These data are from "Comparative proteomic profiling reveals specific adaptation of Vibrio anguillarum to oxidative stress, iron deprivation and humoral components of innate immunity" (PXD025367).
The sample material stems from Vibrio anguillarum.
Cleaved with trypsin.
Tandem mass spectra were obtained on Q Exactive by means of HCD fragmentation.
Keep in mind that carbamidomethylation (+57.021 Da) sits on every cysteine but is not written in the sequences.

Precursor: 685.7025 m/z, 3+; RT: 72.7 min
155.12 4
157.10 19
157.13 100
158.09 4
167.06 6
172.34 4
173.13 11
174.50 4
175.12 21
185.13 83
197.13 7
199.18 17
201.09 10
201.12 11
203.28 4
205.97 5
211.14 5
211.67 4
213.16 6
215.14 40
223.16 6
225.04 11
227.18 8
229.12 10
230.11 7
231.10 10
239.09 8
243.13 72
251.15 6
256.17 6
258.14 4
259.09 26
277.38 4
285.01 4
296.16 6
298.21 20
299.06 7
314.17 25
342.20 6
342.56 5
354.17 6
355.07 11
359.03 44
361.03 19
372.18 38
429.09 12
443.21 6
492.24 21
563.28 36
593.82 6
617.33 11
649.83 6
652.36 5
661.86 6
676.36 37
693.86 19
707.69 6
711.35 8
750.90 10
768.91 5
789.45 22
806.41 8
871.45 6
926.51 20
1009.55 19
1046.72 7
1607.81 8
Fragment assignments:
* 175.12 = y(1) +R
* 492.24 = y(4) +STE
* 563.28 = y(5) +A
* 676.36 = y(6) +L
* 789.45 = y(7) +I
* 926.51 = y(8) +H
* 593.82 = y(10)²⁺ +LM(+15.99)
* 693.86 = y(12)²⁺ +AE
* 185.13 = b(2) +AL
* 298.21 = b(3) +L
* 158.09 = y(1)-NH3
* 1009.55 = y(9)-CH4SO
* 649.83 = y(11)-NH3²⁺
* 661.86 = y(12)-CH4SO²⁺
* 806.41 = y(14)-NH3²⁺
* 157.13 = a(2)
* 296.16 = internal-EIA-H2O
* 314.17 = internal-EIA
* 354.17 = internal-LEE-H2O
* 372.18 = internal-LEE
* 443.21 = internal-EEIA
Match: ALLEEIAELM(+15.99)HILASTER
Match probability: 99%
Other contenders: none
Theoretical neutral mass: 2054.0718 Da
Precursor mass error: +6.7 ppm
Explained intensity: 50%
Taxon: Vibrio anguillarum
Precursor neutral mass: 2054.086 Da
Order not fixed by the main ion series: A1-L2, E4-I6, A7-E8, L9-M10, S15-E17